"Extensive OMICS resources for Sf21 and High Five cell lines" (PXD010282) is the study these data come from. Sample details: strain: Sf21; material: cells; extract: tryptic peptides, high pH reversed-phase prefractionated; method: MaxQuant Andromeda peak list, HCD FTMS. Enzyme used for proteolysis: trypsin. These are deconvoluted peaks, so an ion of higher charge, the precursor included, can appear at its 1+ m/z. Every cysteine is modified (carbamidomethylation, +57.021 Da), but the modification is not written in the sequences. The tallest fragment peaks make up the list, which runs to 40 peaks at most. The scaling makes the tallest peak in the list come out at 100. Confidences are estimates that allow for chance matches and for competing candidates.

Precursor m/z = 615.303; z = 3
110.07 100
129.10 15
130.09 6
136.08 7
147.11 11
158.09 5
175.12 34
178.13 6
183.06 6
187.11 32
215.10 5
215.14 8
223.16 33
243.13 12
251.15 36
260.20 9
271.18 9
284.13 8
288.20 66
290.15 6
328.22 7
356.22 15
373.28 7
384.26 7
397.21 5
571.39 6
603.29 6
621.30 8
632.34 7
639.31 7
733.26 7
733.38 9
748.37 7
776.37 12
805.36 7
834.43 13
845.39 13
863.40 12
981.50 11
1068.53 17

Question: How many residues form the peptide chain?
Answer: 17 residues.

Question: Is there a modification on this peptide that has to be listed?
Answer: No modifications to list.

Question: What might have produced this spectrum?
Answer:
* HLADTTHSFTTSAADLR | 99%

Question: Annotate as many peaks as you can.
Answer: 110.07 imm H; 288.20 y2; 251.15 b2; 175.12 y1; 223.16 a2; 1068.53 y10; 834.43 y8; 845.39 b8-H2O; 863.40 b8; 776.37 b7; 981.50 y9; 733.38 y7; 271.18 y2-NH3; 621.30 b6-H2O; 748.37 a7; 632.34 y6; 639.31 b6; 158.09 y1-NH3